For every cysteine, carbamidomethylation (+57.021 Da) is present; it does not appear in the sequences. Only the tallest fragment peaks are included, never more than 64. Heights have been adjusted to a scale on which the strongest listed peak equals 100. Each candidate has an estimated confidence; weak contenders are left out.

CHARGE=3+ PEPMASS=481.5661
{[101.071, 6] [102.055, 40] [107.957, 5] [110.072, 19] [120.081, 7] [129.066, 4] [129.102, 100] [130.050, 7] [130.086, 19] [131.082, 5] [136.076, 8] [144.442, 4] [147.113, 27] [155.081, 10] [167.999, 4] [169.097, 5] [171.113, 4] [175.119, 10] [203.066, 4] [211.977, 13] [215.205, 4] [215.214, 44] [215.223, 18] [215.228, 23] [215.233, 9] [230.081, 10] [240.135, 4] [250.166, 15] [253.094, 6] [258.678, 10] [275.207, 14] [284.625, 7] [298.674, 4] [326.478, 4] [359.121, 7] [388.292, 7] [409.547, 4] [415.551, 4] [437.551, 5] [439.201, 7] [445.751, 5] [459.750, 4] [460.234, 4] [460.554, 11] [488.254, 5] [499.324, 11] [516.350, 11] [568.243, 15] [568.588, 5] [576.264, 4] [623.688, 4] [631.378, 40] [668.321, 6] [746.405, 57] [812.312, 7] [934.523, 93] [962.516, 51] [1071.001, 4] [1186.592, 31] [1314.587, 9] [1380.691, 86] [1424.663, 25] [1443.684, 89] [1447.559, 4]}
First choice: KYM(ox)EEN(deam)DQLKK
Posterior probability: 0.99
Formula: C61H99N15O23S; Monoisotopic mass: 1441.6759 Da; Mass error: +0.4 ppm; Explained intensity: 39%; Bond coverage: 10 of 10; From protein: B-cell receptor-associated protein 31 (BCAP31, P51572); Species: Homo sapiens
Matched peaks: y1 at 147.11 | y2 at 275.21 | y3 at 388.29 | y4 at 516.35 | y4^2 at 258.68 | y5 at 631.38 | y6 at 746.41 | y9^2 at 576.26 | y10 at 1314.59 | b3 at 439.20 | b4 at 568.24 | b4^2 at 284.63 | b6 at 812.31 | y1-H2O at 129.10 | y1-NH3 at 130.09 | y4-NH3 at 499.32 | y4-NH3^2 at 250.17 | prec-CH4SO^3 at 460.23 | internal N(deam)DQ at 359.12 | Q immonium at 101.07 | E immonium at 102.06 | Y immonium at 136.08

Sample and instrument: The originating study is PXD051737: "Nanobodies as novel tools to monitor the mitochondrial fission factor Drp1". In terms of species, the sample is from Homo sapiens. Sample conditions: strain: HEK293; material: cell lysate pull-down (bound fraction); extract: nanotrap immunoprecipitation. The digest was prepared with trypsin. Acquisition was done on Q Exactive HF. Note that fragments of known charge are reported as if singly charged.